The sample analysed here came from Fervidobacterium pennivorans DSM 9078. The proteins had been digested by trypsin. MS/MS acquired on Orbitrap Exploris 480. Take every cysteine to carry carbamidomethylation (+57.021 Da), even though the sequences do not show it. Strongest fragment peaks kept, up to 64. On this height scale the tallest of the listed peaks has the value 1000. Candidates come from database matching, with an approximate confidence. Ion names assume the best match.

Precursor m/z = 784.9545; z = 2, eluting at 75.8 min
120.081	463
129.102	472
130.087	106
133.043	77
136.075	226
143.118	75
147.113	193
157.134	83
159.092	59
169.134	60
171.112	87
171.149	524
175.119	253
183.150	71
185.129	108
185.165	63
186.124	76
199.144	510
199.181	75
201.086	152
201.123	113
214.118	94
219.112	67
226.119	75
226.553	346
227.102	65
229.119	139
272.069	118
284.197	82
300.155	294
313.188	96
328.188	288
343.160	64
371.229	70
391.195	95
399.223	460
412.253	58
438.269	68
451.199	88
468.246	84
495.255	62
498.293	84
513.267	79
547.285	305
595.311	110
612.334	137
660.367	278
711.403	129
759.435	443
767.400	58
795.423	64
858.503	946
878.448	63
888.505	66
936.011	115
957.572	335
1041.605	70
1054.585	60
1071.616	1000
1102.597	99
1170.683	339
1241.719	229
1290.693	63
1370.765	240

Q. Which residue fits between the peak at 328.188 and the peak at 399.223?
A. Peak-to-peak difference 71.035; matches alanine (A), residue mass 71.037.

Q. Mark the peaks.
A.
y1: 175.119
y3: 391.195
y5: 547.285
y6: 660.367
y7: 759.435
y8: 858.503
y9: 957.572
y10: 1071.616
y11: 1170.683
y12: 1241.719
y13: 1370.765
b2: 199.144
b3: 328.188
b4: 399.223
b5: 498.293
b6: 612.334
b7: 711.403
y10-NH3: 1054.585
b6-NH3: 595.311
a2: 171.149
a4: 371.229
internal AV-CO: 143.118
internal AV: 171.112
internal VN-CO: 186.124
internal EA: 201.086
internal VE-CO: 201.123
internal VN: 214.118
internal VE: 229.119
internal VEA: 300.155
internal VNV: 313.188
internal VNVV: 412.253

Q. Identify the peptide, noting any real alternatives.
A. VVEAVNVVVIGVSER
Estimated probability: 0.99